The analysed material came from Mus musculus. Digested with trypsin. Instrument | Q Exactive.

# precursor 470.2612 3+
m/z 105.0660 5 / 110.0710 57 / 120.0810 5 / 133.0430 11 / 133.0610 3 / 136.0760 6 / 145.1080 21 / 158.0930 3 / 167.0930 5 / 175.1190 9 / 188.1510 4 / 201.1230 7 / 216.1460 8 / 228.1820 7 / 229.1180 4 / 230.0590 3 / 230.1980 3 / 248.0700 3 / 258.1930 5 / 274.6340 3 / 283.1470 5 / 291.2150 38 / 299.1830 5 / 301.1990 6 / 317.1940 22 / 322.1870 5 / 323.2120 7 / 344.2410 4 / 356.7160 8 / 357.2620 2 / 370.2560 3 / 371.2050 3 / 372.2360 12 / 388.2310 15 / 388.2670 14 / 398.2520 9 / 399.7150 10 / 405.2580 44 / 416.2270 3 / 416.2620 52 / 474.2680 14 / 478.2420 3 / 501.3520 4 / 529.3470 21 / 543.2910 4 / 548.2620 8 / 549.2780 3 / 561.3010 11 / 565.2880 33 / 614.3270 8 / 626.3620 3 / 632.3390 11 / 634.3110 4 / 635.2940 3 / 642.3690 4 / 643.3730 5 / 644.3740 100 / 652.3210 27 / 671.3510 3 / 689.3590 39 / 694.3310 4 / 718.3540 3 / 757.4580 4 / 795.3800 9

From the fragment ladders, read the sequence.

A neutral mass of 1407.762 Da follows from the precursor at m/z 470.2612 with charge 3+.

y ladder (C-terminus first), start = water + proton (19.018):
y1 291.2150: +272.1972 = K(+144.10)
y2 405.2580: +114.0430 = N
y3 565.2880: +160.0300 = C(+57.02)
y4 652.3210: +87.0330 = S
What remains between the final y ion and the whole peptide (MH+)? 756.45 = residues left unassigned

b ions: N-terminus first, starting mass one proton (1.007):
b1 216.1460: +215.1387 = A with the terminal +144.10
b2 317.1940: +101.0480 = T
b3 416.2620: +99.0680 = V
b4 529.3470: +113.0850 = L/I
b5 644.3740: +115.0270 = D
b6 757.4580: +113.0840 = L/I

Peptide: [iTRAQ4plex]-ATVLDLSC[Carbamidomethyl]NK[iTRAQ4plex] | calculated mass: 1407.764 Da. Note that the steps do not separate L from I.

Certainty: high, 99%
What each peak is: 133.04 is Imm-C(cam) | 145.11 is intact tag | 188.15 is a1 | 201.12 is internal TV | 216.15 is b1 | 229.12 is internal LD | 230.06 is internal SC[Carbamidomethyl]-H2O | 248.07 is internal SC[Carbamidomethyl] | 274.63 is y3-NH3^2+ | 283.15 is y3^2+ | 291.22 is y1 | 299.18 is b2-H2O | 317.19 is b2 | 388.23 is y2-NH3 | 388.27 is a3 | 398.25 is b3-H2O | 405.26 is y2 | 416.26 is b3 | 501.35 is a4 | 529.35 is b4 | 548.26 is y3-NH3 | 565.29 is y3 | 626.36 is b5-H2O | 634.31 is y4-H2O | 635.29 is y4-NH3 | 644.37 is b5 | 652.32 is y4 | 757.46 is b6